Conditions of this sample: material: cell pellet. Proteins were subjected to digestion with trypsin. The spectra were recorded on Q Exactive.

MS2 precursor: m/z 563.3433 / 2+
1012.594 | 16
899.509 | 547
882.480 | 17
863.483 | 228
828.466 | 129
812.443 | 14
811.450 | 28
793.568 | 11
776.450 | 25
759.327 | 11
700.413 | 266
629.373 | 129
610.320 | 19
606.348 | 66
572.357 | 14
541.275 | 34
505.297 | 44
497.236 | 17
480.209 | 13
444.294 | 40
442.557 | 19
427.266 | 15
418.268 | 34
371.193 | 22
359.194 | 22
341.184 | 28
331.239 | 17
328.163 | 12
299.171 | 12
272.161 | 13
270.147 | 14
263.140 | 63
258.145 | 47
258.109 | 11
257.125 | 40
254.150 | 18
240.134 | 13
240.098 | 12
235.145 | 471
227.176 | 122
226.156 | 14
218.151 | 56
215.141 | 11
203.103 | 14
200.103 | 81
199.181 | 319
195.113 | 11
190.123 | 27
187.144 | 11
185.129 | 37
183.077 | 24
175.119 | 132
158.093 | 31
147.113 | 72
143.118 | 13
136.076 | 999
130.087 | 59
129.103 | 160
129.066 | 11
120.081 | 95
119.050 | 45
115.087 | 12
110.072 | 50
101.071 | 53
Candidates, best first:
  IIAQAGQLGVR, probability 0.99
Modifications: none; Formula: C49H88N16O14; Calculated mass: 1124.6666 Da; Error: +4.8 ppm; Matched intensity: 38%; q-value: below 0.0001; From protein: 23S rRNA (Guanosine(2251)-2'-O)-methyltransferase RlmB (rlmB, A0A0B7GUS9); Order taken from the database: L8-V10
Peak identities: y1 175.119 | y4 444.294 | y5 572.357 | y6 629.373 | y7 700.413 | y8 828.466 | y9 899.509 | y10 1012.594 | b2 227.176 | y1-NH3 158.093 | y4-NH3 427.266 | y8-NH3 811.450 | y9-NH3 882.480 | a2 199.181 | int. QAG 257.125 | int. GQL 299.171 | int. AQAG 328.163 | Q immonium 101.071
Apparently also in the isolation window: YVSGITSSLAK/2 at m/z 563.31, with y1 147.113 | y2 218.151 | b2 263.140 | y4 418.268 | y5 505.297 | y6 606.348 | y8 776.450 | y9 863.483